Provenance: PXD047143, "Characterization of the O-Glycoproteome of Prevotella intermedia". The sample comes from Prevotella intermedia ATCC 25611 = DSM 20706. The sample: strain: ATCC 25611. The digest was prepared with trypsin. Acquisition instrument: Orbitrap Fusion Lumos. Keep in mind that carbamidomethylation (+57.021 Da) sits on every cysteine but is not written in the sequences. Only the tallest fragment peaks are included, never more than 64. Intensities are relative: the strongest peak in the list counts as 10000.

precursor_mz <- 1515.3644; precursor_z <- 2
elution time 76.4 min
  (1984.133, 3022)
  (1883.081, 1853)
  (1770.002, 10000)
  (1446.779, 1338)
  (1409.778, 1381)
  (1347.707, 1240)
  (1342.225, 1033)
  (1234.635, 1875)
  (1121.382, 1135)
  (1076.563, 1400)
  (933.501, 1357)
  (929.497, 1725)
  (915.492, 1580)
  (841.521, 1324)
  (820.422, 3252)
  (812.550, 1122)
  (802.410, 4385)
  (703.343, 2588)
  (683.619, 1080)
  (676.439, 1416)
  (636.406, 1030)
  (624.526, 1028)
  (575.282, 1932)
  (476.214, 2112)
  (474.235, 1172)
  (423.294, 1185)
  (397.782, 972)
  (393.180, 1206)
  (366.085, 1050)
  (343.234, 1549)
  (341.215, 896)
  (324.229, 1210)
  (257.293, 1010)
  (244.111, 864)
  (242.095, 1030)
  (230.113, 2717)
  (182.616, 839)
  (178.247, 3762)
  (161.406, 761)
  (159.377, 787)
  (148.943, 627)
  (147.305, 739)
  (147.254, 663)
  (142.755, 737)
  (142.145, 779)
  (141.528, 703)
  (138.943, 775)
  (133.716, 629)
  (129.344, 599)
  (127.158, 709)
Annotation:
  1770.002 y16
  802.410 b8-H2O
  820.422 b8
  1984.133 y18
  230.113 b2
  703.343 b7-H2O
  476.214 b4-H2O
  575.282 b5-H2O
  1234.635 y11
  1883.081 y17
  929.497 y8
  915.492 b9-H2O
  343.234 y3
  1076.563 y9
  933.501 b9
  1446.779 y13
  1347.707 y12
  324.229 int LPI
  393.180 b3
  423.294 int PIIV
ID: TQYTVAGVLITLPIIVLSAFQEESLPVK (90%)
PTMs: none
Elemental formula: C142H233N31O41
Calculated mass: 3028.7100 Da
Precursor error: +1.4 ppm
Share of listed intensity explained: 61%
Backbone bonds with an ion: 13 of 27
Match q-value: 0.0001
Precursor neutral mass: 3028.714 Da